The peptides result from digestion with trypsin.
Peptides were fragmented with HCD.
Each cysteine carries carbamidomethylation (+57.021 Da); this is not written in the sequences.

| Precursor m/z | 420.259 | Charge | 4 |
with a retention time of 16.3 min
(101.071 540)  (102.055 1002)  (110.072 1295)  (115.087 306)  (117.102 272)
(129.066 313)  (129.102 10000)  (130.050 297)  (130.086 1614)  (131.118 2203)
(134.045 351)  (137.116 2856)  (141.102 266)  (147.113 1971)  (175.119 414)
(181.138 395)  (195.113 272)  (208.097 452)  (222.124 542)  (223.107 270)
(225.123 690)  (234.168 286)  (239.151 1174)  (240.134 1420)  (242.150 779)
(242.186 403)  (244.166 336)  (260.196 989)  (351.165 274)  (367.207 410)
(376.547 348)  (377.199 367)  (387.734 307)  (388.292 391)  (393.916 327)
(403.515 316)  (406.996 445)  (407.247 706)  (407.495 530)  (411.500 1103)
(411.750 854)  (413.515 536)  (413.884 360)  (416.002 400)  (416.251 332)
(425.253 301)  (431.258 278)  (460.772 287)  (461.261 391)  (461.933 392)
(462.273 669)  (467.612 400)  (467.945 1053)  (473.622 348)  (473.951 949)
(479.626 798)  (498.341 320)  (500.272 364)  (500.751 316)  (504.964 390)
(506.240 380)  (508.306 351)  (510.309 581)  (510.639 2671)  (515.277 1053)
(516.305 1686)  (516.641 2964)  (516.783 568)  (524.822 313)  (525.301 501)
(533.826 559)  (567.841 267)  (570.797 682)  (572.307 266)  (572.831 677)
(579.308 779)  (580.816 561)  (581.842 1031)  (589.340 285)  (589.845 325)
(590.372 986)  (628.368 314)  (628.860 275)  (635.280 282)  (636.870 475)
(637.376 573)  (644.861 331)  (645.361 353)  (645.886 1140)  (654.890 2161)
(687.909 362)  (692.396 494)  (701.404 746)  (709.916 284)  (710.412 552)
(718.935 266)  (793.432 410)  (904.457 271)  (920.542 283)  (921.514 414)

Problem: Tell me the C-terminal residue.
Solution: Lysine, i.e. K.

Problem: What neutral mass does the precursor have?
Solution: Evaluating 4 × (m/z − 1.00728) gives 1677.007 Da.

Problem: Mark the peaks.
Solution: y1 (147.11); y2 (260.20); y3 (388.29); y8^2 (533.83); y9^2 (590.37); y9^3 (393.92); y10^2 (654.89); y11^2 (718.94); y11^3 (479.63); b2 (242.15); b9^2 (581.84); b11^2 (709.92); y1-H2O (129.10); y1-NH3 (130.09); y2-H2O (242.19); y4-H2O (498.34); y8-H2O^2 (524.82); y10-H2O^2 (645.89); b2-NH3 (225.12); b9-H2O^2 (572.83); b10-H2O^2 (636.87); b11-NH3^2 (701.40); p-NH3^4 (416.00); KEIE internal (500.27); Q immonium (101.07); E immonium (102.06); H immonium (110.07); p-NH3^4+i (416.25); b10-H2O^2+i (637.38)

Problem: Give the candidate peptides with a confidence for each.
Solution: LQKEIERHKQKIK - 99%